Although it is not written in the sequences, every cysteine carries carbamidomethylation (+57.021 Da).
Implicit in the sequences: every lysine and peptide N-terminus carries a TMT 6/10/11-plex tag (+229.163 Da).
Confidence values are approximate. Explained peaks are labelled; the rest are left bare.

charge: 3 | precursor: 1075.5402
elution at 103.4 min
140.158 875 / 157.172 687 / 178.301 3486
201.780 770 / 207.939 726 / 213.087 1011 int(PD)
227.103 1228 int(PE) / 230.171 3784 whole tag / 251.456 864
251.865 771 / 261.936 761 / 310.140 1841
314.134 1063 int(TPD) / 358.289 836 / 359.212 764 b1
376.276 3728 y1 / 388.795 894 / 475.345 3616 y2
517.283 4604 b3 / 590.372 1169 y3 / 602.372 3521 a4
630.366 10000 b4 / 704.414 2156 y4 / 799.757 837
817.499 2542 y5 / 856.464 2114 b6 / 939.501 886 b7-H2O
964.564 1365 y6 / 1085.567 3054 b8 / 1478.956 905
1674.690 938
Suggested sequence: ETGLPETQLSGTPDTCQSEFLNDVK (0.90)
Mods: only the fixed ones; Theoretical neutral mass: 3223.5960 Da; Precursor error: +0.8 ppm; Share of listed intensity explained: 75%; Backbone bonds with an ion: 11 of 24; Protein match: Protein prune homolog 2 (Prune2, Q52KR3); Position in protein: 2565-2589

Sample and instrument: The sample is from Mus musculus. Mouse model of Parkinson disease expressing A53T alpha-synuclein was compared with the same model carrying a mild mitochondrial protein import clogger (Ant1 mutant). Detergent-insoluble fractions of spinal cord were analysed by TMT proteomics to find co-aggregating mitochondrial proteins. Recorded for this sample: material: spinal cord, Triton X-100 insoluble fraction; extract: 0.5% Triton X-100 insoluble fraction. enzyme=trypsin. Data were collected on Orbitrap Fusion Lumos.